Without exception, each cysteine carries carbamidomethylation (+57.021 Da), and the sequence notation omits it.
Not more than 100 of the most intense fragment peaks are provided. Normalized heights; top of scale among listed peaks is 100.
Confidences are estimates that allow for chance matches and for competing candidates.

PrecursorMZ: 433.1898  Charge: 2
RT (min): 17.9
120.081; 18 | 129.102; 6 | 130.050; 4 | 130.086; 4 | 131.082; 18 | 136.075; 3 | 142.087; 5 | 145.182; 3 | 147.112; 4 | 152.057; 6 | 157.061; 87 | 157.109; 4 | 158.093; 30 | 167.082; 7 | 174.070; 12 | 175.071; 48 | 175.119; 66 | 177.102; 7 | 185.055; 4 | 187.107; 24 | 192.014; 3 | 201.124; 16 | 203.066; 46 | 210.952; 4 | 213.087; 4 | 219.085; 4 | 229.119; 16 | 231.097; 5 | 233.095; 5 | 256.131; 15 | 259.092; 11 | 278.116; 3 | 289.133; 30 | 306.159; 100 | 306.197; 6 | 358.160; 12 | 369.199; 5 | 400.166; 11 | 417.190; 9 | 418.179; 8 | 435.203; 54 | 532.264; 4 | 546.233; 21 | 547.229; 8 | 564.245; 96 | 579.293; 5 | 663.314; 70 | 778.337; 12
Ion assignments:
ion	m/z
y1-H2O	157.109
y1-NH3	158.093
a2	175.071
y1	175.119
b2-H2O	185.055
internal-VE-CO	201.124
b2	203.066
internal-VE	229.119
internal-EE-CO	231.097
internal-EE	259.092
y2-NH3	289.133
y2	306.159
internal-VEE	358.160
y3-H2O	417.190
y3-NH3	418.179
y3	435.203
y4-H2O	546.233
y4	564.245
y5	663.314
y6	778.337
Candidate: SDVEEMR
Reliability: 99%
Elemental formula: C33H56N10O15S
Theoretical neutral mass: 864.3647 Da
Error: +0.4 ppm
Backbone bonds with an ion: 6 of 6
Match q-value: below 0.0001
From protein: Pyruvate kinase (pykF, B4EWN5)
Residues the ladder does not order: none

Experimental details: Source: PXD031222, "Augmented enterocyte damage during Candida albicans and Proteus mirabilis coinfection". Species listed for the study: Candida albicans and Proteus mirabilis HI4320. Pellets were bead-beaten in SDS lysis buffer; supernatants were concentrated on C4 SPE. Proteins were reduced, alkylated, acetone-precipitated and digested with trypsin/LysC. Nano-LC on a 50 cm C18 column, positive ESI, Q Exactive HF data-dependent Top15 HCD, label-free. Recorded for this sample: strain: HI4320; medium: KBM cell culture medium; treatment: none (unconditioned medium); time: 5 h. Proteins were proteolysed with trypsin. Acquired on Q Exactive HF.